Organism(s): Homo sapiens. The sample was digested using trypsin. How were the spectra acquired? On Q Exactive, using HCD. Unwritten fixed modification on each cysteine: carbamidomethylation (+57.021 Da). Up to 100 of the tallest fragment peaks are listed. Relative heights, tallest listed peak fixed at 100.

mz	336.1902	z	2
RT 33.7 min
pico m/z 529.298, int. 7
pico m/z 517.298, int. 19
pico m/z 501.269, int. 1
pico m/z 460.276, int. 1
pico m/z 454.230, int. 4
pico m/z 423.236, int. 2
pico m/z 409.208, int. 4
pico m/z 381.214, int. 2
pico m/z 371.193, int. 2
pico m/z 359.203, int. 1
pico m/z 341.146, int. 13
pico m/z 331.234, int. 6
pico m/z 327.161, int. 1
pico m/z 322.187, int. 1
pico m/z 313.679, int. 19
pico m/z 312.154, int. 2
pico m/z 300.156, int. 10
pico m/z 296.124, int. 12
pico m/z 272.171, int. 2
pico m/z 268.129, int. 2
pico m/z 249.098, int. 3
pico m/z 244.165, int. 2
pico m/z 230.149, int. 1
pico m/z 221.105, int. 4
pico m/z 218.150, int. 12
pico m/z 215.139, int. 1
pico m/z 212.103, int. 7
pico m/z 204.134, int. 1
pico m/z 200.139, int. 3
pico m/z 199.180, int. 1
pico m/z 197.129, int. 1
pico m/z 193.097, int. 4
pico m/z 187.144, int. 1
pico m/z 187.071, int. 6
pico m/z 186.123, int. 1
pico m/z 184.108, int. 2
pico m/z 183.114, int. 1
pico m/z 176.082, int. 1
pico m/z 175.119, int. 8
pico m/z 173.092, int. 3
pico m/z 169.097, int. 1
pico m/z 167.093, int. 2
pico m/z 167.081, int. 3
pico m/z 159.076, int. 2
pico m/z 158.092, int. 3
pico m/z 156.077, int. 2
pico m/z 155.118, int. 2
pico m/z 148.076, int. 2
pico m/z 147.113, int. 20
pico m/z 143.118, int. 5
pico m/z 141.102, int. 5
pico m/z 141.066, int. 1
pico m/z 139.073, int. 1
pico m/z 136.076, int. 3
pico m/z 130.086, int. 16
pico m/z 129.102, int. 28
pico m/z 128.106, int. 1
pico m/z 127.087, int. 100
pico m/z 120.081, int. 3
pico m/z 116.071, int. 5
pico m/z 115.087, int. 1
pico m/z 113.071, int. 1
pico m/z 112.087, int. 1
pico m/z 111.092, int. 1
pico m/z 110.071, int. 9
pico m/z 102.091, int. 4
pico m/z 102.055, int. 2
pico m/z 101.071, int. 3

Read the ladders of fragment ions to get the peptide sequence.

Precursor m/z 336.1902, charge 2+, neutral mass 670.366 Da.

The y-ion series, read from the C-terminus, with a start of 19.018 (water plus a proton):
y1 147.113: +128.095 = K
y2 218.150: +71.037 = A
y3 331.234: +113.084 = L/I
y4 460.276: +129.042 = E
y5 517.298: +57.022 = G
MH+ - last y ion: 154.08 = tentatively G + P, order unknown

b ions, from the N-terminus, starting at a proton (1.007):
b? 212.103: +211.096 = tentatively N + P, order unknown
b? 341.146: +129.043 = E
b? 454.230: +113.084 = L/I
Gap from the last b ion to MH+ - H2O: 199.13 = tentatively A + K, order unknown

The steps fix {154.08}GELAK, where a mass stands for residues that they leave open. L is written for L/I.

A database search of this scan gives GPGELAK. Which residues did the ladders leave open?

Gap 154.08 -> GP (154.074)
The whole peptide comes to 670.365 Da, against 670.366 measured.

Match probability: 0.95
Explained peaks: [(102.06, "immonium E"), (127.09, "a2"), (129.10, "y1-H2O"), (130.09, "y1-NH3"), (147.11, "y1"), (159.08, "int GE-CO"), (184.11, "a3"), (187.07, "int GE"), (200.14, "y2-H2O"), (212.10, "b3"), (218.15, "y2"), (300.16, "int GEL"), (331.23, "y3"), (341.15, "b4"), (371.19, "int GELA"), (454.23, "b5"), (460.28, "y4"), (517.30, "y5")]